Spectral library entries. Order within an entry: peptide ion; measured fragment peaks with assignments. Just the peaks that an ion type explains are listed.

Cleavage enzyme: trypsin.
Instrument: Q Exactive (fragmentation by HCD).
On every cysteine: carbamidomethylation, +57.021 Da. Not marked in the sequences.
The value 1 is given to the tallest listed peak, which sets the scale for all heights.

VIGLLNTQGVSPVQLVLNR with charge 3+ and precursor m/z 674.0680
143.117 0.12 int IG-CO
169.133 0.28 int PV-CO
171.112 0.11 int IG
175.119 0.22 y1
185.092 0.09 int SP
185.165 0.42 a2
197.128 0.21 int PV
213.159 0.24 b2
228.134 0.12 int LN
270.180 0.16 b3
284.195 0.07 int IGL
289.162 0.15 y2
325.186 0.24 int PVQ
355.269 0.11 a4
383.265 0.16 b4
402.245 0.49 y3
469.792 0.43 y8^2
496.347 0.07 b5
501.313 0.56 y4
513.308 0.19 y9^2
614.398 0.69 y5
725.430 0.13 y6-NH3
742.456 1.00 y6
839.491 0.11 b8
841.525 0.25 y7
896.519 0.18 b9
938.577 0.73 y8
995.586 0.11 b10
1025.610 0.53 y9
1064.612 0.16 b11-H2O
1181.703 0.14 y11
Match probability: 99%

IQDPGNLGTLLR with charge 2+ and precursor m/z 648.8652
101.071 0.07 imm Q
175.119 0.21 y1
225.123 0.15 b2-NH3
242.150 0.35 b2
269.124 0.05 int PGN
288.202 0.07 y2
340.151 0.06 b3-NH3
357.176 0.27 b3
470.782 0.21 y9^2
559.357 0.19 y5
583.320 0.10 y11-H2O^2
672.445 0.08 y6
843.504 0.08 y8
940.556 1.00 y9
1055.583 0.46 y10
Match probability: 99%

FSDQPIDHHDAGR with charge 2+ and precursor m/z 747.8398
110.071 0.60 imm H
120.081 0.17 imm F
175.119 0.64 y1
207.113 0.13 a2
235.108 0.24 b2
303.178 0.51 y3
331.125 0.13 int SDQ
418.201 0.21 y4
478.193 0.35 b4
509.246 0.61 y9^2
555.264 0.34 y5
564.272 0.30 y10-H2O^2
564.763 0.77 y10-NH3^2
573.277 0.11 y10^2
630.789 0.17 y11^2
674.306 0.19 y12^2
692.321 0.46 y6
738.838 0.38 p-H2O^2
739.330 0.51 p-NH3^2
807.345 0.35 y7
920.423 0.13 y8
1017.484 1.00 y9
1192.495 0.16 b10
Match probability: 99%